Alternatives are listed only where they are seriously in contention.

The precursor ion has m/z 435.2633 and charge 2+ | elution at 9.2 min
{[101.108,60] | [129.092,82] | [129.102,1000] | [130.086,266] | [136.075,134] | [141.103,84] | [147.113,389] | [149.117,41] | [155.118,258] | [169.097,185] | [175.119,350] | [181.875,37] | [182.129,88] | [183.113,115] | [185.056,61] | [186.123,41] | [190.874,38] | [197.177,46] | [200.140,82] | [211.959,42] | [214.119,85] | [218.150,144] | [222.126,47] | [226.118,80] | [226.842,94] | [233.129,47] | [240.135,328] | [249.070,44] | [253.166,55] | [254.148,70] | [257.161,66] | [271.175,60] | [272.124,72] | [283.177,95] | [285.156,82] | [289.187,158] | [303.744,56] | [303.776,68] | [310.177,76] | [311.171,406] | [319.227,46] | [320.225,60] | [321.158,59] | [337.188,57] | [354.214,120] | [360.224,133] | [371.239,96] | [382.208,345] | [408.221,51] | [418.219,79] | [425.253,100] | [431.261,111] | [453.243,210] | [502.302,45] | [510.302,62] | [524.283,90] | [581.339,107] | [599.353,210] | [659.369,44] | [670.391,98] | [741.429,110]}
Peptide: KAAPAAAAAK - very strong
Mods: none
Calculated monoisotopic mass: 868.5131 Da
Share of listed intensity explained: 59%
Cleavages seen: 9 of 9
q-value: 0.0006
Taxon: Drosophila melanogaster
Observed mass: 868.512 Da
Residues the ladder does not order: none
Interpreted peaks:
{[101.108,60] "a1" | [129.092,82] "?" | [129.102,1000] "y1-H2O" | [130.086,266] "y1-NH3" | [136.075,134] "?" | [141.103,84] "?" | [147.113,389] "y1" | [149.117,41] "?" | [155.118,258] "?" | [169.097,185] "?" | [175.119,350] "?" | [181.875,37] "?" | [182.129,88] "b2-H2O" | [183.113,115] "b2-NH3" | [185.056,61] "?" | [186.123,41] "?" | [190.874,38] "?" | [197.177,46] "?" | [200.140,82] "b2" | [211.959,42] "?" | [214.119,85] "int(AAA)" | [218.150,144] "y2" | [222.126,47] "?" | [226.118,80] "?" | [226.842,94] "?" | [233.129,47] "?" | [240.135,328] "int(AAP)" | [249.070,44] "?" | [253.166,55] "b3-H2O" | [254.148,70] "b3-NH3" | [257.161,66] "?" | [271.175,60] "b3" | [272.124,72] "?" | [283.177,95] "?" | [285.156,82] "int(AAAA)" | [289.187,158] "y3" | [303.744,56] "?" | [303.776,68] "?" | [310.177,76] "?" | [311.171,406] "int(AAPA)" | [319.227,46] "?" | [320.225,60] "?" | [321.158,59] "?" | [337.188,57] "?" | [354.214,120] "?" | [360.224,133] "y4" | [371.239,96] "?" | [382.208,345] "int(PAAAA)" | [408.221,51] "?" | [418.219,79] "?" | [425.253,100] "?" | [431.261,111] "y5" | [453.243,210] "?" | [502.302,45] "y6" | [510.302,62] "b6" | [524.283,90] "?" | [581.339,107] "b7" | [599.353,210] "y7" | [659.369,44] "?" | [670.391,98] "y8" | [741.429,110] "y9"}

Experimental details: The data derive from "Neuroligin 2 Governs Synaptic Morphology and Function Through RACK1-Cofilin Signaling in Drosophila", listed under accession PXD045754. Biological source: Drosophila melanogaster. Experimental condition: extract: affinity pull-down. Enzymatic digestion was performed using trypsin. MS/MS on Q Exactive, fragmentation by HCD.